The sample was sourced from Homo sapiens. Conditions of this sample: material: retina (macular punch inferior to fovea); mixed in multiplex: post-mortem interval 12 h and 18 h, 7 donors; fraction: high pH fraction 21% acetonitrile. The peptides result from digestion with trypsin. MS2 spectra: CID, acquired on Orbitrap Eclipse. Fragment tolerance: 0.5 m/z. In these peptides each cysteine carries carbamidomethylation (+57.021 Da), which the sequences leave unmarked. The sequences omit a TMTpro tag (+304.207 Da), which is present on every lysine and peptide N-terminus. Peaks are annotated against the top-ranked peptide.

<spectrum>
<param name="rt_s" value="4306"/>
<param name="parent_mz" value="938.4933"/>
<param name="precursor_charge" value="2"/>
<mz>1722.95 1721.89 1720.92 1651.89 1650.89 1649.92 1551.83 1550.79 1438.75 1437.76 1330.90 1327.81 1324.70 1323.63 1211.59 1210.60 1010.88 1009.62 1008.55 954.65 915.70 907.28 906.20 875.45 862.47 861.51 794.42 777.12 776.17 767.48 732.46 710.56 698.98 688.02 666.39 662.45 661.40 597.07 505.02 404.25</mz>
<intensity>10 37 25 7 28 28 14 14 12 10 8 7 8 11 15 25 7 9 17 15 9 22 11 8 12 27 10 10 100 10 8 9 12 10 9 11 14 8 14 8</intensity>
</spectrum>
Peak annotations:
b1: 404.25
b3: 661.40
y6: 666.39
b4: 732.46
b5: 861.51
b5 isotope: 862.47
b6: 1008.55
b6 isotope: 1009.62
b8: 1210.60
b8 isotope: 1211.59
b9: 1323.63
b9 isotope: 1324.70
b10: 1437.76
b11: 1550.79
b11 isotope: 1551.83
b12: 1649.92
b12 isotope: 1650.89
b13: 1720.92
Best candidate: VEQAEFSDLNLVAH (0.99)
Mods: only the fixed ones
Formula: C77[13C]7H131N19[15N]2O27
Monoisotopic mass: 1874.9699 Da
Precursor error: +1.2 ppm
Bonds covered: 11 of 13
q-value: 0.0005
Protein match: Synapsin-1 (SYN1, P17600)
Residues: 143-156
Organism: Homo sapiens
Precursor neutral mass: 1874.972 Da
Peptide ends: one end was not made by the enzyme
Stretches of unproven order: E2-Q3, S7-D8